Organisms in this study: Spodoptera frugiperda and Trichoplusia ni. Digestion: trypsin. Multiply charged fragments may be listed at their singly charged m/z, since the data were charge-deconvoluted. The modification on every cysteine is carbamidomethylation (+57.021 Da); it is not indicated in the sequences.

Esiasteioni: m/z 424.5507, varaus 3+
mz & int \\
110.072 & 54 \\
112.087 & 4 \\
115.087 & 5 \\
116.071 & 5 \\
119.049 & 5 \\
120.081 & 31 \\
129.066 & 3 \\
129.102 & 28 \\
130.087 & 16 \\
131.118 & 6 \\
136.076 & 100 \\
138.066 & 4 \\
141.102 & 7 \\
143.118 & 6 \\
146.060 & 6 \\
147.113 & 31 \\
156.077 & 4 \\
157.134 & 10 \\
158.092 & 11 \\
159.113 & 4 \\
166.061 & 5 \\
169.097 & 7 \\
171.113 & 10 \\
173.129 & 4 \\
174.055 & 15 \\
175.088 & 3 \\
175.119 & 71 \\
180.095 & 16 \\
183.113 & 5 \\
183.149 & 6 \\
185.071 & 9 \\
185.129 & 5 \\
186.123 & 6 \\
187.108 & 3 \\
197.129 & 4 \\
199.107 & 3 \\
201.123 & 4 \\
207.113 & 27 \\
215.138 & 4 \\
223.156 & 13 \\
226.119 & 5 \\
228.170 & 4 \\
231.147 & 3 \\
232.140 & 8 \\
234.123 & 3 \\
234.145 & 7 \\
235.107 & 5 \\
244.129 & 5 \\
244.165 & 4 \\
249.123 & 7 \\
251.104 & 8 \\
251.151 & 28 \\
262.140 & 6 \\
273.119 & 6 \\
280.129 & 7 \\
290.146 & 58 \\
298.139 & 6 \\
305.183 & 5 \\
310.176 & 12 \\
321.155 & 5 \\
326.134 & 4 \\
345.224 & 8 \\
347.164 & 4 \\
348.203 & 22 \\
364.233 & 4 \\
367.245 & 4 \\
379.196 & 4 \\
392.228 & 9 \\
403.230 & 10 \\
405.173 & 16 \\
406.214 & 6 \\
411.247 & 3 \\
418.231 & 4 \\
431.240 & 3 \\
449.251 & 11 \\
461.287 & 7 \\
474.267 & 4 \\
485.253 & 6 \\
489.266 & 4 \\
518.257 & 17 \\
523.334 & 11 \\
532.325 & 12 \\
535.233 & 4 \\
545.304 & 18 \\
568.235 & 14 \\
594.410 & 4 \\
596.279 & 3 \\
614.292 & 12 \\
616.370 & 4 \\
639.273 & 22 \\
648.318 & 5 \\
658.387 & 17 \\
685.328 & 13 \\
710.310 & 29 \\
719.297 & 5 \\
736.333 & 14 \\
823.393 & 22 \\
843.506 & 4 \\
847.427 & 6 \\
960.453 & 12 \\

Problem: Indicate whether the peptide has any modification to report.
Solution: The answer is no.

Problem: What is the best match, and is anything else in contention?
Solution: TPLHLAAYDDR
Match probability: 99%
Not ruled out: none in contention

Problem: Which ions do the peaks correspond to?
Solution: 136.076 (imm Y) | 175.119 (y1) | 290.146 (y2) | 110.072 (imm H) | 710.310 (y6) | 823.393 (y7) | 639.273 (y5) | 348.203 (int(PLH)) | 405.173 (y3) | 568.235 (y4) | 960.453 (y8) | 532.325 (int(PLHLA)) | 449.251 (b4) | 158.092 (y1-NH3) | 171.113 (a2) | 461.287 (int(PLHL)) | 273.119 (y2-NH3) | 364.233 (int(LHL)) | 112.087 (imm R-NH3) | 431.240 (b4-H2O) | 199.107 (b2)

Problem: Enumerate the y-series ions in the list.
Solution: y1, y2, y3, y4, y5, y6, y7 and y8.

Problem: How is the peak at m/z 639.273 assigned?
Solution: At m/z 639.273: y5, corresponding to the last 5 residues (AYDDR), charge 1+.